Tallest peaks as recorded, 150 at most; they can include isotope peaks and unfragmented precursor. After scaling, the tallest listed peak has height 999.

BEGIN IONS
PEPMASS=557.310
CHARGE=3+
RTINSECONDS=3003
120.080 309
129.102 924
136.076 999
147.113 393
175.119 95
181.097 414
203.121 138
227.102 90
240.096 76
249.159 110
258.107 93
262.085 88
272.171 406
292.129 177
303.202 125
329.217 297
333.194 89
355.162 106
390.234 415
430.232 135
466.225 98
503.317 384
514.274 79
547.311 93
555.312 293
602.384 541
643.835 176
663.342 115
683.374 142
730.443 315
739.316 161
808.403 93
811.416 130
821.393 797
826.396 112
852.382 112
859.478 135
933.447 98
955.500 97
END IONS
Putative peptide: KLSPEQQEQVISGVK
Conf.: high, 99%
Modifications: none
Share of listed intensity explained: 43%
Backbone bonds with an ion: 10 of 14
Protein match: Mitochondrial import inner membrane translocase subunit tim-13 (tin-13, O45319)
Taxon: Caenorhabditis elegans
Annotation: 129.102 = y1-18 | 147.113 = y1 | 303.202 = y3 | 329.217 = b3 | 355.162 = int PEQ | 390.234 = y4 | 503.317 = y5 | 555.312 = b5 | 602.384 = y6 | 683.374 = b6 | 730.443 = y7 | 859.478 = y8

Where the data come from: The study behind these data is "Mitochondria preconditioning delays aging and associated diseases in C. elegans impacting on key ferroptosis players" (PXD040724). Organism: Caenorhabditis elegans. About 4000 worms per sample lysed with a TissueLyser II, in-solution tryptic digestion, micro-SPE clean-up, LC-MS/MS on a Q Exactive. Conditions of this sample: material: whole worms; extract: tryptic digest of worm lysate. Peptides were produced with trypsin as the protease. For these measurements the instrument was Q Exactive.